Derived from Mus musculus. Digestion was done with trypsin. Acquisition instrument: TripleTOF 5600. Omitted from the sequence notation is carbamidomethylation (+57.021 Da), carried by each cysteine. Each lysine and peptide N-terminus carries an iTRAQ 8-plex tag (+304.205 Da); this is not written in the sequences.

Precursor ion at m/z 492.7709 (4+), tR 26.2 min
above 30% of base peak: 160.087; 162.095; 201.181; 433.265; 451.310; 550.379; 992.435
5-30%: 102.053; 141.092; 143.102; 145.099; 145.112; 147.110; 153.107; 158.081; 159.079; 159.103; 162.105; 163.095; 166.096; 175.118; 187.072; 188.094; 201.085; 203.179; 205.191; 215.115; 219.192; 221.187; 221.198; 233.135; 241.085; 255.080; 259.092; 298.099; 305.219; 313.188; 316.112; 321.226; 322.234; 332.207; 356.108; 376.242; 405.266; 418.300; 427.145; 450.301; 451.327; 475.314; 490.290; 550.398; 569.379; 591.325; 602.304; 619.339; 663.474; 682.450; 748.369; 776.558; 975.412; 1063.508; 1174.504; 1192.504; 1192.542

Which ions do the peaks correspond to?
451.327 -> y1, 550.379 -> y2, 663.474 -> y3, 776.558 -> y4, 433.265 -> b1, 490.290 -> b2, 619.339 -> b3, 748.369 -> b4, 992.435 -> b6, 1192.542 -> b8, 602.304 -> b3-NH3, 975.412 -> b6-NH3, 1174.504 -> b8-H2O, 316.112 -> int GEE

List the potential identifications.
QGEEEDAEIIVK
Est. probability: 0.99

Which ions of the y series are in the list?
y1, y2, y3 and y4.

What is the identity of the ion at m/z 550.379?
The peak at m/z 550.379 belongs to y2, i.e. the last 2 residues (VK), charge 1+.

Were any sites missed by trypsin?
Zero missed sites.